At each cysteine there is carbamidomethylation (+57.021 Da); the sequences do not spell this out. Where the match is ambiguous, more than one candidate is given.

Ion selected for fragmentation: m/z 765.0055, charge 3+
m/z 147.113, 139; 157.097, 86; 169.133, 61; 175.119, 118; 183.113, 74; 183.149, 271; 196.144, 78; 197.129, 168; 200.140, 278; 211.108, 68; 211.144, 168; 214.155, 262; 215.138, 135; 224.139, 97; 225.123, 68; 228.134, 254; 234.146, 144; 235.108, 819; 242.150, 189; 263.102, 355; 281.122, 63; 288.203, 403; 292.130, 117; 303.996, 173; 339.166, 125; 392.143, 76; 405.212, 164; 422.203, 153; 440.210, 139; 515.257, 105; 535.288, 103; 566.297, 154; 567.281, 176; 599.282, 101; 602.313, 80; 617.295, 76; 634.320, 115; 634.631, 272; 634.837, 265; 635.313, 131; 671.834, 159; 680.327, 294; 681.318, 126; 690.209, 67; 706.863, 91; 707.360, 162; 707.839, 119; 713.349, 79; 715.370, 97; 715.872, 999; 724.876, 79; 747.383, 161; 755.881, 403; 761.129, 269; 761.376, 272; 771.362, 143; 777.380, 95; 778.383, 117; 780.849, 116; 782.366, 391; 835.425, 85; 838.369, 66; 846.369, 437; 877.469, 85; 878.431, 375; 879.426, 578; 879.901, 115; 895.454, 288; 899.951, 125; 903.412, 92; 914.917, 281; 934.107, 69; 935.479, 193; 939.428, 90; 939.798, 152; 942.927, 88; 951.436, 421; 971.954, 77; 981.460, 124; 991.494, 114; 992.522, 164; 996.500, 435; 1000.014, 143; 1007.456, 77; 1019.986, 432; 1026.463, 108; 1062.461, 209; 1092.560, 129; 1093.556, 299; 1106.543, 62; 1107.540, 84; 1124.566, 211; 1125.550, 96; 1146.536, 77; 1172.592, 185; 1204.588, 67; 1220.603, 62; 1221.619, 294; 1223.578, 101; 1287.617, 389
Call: DFEPIMEQQIHQDDFGESK
Confidence: high
Other contenders: none in contention
Modified residues: none
Theoretical neutral mass: 2292.0005 Da
Mass error: -2.5 ppm
Matched intensity: 18%
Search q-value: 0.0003
Organism: Bos taurus
Precursor neutral mass: 2291.995 Da
Labelled peaks:
147.113,y1+
234.146,y2+
235.108,a2+
263.102,b2+
392.143,b3+
567.281,y5+
634.631,y16+++
780.849,y13++
846.369,y14++
942.927,y16-NH3++
951.436,y16++
1007.456,y17-NH3++
1062.461,y9+
Likely co-fragmented peptide: QLYQTLTDYDIR (2+), giving y1+ 175.119, b2+ 242.150, y2+ 288.203, b3+ 405.212, y4+ 566.297, b5+ 634.320, y5+ 681.318, y6+ 782.366, y7+ 895.454, y8+ 996.500, y10+ 1287.617

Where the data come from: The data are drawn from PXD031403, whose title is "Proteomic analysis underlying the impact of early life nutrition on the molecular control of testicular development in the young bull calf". The material is from Bos taurus. Enzymatic digestion was performed using trypsin. Fragmentation was carried out by HCD, with Q Exactive as the instrument.